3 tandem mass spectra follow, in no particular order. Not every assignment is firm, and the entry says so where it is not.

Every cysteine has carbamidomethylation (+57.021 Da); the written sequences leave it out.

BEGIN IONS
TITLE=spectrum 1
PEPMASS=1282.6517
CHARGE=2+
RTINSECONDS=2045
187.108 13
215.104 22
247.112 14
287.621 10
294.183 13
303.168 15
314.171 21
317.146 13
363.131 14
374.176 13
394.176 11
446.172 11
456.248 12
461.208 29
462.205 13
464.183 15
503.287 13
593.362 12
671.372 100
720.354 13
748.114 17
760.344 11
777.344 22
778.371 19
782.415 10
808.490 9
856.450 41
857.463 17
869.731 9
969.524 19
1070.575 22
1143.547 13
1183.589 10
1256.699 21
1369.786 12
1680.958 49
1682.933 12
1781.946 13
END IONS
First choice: unidentified

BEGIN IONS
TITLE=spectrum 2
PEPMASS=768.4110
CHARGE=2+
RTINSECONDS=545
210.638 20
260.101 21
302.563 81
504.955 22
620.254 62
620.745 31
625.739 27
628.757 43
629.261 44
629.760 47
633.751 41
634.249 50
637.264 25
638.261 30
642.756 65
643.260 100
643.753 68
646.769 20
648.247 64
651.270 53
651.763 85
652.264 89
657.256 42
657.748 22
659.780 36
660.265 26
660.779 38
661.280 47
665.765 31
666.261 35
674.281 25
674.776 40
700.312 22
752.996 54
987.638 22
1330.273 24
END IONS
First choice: not identified

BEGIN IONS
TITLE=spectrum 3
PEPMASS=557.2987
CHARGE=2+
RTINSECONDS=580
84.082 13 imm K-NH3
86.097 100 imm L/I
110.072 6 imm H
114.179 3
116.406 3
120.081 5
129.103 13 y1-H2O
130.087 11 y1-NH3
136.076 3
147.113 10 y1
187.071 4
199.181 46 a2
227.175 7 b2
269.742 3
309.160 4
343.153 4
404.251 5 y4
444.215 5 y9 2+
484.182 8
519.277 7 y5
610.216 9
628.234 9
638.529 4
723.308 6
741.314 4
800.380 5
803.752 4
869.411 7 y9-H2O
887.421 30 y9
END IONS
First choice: IISGSHDGSIK (strong, 90%)
PTMs: none | Source protein: F-box protein MET30 (MET30, P39014) | Protein positions: 565-575 | Order not fixed by the main ion series: S3-H6, G8-I10

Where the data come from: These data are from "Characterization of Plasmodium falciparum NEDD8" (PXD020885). organism=Saccharomyces cerevisiae. Proteins were subjected to digestion with trypsin. The fragmentation method was HCD, and the measurements were made on Q Exactive HF.